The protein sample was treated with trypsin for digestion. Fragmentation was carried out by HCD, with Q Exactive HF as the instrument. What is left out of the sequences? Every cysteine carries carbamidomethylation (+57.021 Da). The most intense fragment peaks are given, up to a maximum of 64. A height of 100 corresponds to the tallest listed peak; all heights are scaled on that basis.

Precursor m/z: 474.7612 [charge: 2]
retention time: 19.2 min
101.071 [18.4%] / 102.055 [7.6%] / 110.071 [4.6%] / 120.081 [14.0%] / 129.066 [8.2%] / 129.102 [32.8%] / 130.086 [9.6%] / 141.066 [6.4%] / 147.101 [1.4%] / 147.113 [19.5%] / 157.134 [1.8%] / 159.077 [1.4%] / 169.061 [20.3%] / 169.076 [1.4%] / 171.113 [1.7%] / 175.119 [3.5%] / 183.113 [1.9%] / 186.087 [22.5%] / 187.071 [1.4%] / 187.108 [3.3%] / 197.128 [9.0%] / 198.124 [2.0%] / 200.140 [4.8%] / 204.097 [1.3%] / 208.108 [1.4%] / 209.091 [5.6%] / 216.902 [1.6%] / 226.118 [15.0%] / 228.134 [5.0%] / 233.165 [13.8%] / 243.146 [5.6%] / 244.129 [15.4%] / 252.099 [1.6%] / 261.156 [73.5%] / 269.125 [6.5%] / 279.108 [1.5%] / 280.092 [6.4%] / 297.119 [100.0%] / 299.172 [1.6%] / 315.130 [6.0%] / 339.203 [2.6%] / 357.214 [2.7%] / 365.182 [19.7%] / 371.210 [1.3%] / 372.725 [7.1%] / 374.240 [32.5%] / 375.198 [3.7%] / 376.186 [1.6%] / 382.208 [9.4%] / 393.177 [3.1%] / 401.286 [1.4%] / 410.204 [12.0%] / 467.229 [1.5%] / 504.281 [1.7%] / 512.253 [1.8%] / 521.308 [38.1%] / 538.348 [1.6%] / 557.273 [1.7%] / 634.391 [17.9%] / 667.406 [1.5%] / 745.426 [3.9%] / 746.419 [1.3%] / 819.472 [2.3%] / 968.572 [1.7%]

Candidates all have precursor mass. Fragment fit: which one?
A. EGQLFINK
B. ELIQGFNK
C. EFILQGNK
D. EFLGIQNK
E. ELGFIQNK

A, namely EGQLFINK.

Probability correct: 0.99
Annotation:
b(3)-H2O 297.119
y(2) 261.156
y(4) 521.308
y(1)-H2O 129.102
y(3) 374.240
GQ internal 186.087
b(2)-H2O 169.061
y(1) 147.113
imm Q 101.071
y(5) 634.391
y(2)-NH3 244.129
imm F 120.081
b(4)-H2O 410.204
y(1)-NH3 130.086
a(1) 102.055
b(3) 315.130
y(2)-H2O 243.146
IN internal 228.134
IN-CO internal 200.140
y(6)-NH3 745.426
y(3)-NH3 357.214
y(7) 819.472
b(5)-H2O 557.273
y(4)-NH3 504.281
GQL internal 299.172
a(2) 159.077
b(2) 187.071